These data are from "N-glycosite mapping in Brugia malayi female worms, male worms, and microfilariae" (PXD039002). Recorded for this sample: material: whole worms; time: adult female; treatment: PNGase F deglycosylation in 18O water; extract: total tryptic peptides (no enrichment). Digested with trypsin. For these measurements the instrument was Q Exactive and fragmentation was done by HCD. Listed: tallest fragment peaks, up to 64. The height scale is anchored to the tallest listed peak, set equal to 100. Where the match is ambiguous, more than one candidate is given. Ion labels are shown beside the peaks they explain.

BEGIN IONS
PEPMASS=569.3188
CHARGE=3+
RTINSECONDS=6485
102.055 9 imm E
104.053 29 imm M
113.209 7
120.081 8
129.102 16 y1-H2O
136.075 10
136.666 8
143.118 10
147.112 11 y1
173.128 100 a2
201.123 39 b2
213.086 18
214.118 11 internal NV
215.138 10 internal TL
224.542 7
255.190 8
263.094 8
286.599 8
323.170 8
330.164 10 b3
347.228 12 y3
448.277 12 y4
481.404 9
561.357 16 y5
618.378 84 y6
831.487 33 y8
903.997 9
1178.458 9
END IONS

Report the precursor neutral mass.
1704.935 Da [(m/z − 1.00728) × 3].

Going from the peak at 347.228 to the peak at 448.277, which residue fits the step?
Gap 101.049: threonine (T), residue mass 101.048.

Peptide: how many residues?
Length: 16 residues.

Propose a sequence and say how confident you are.
1. SLETLSMINVGLTSLK 99%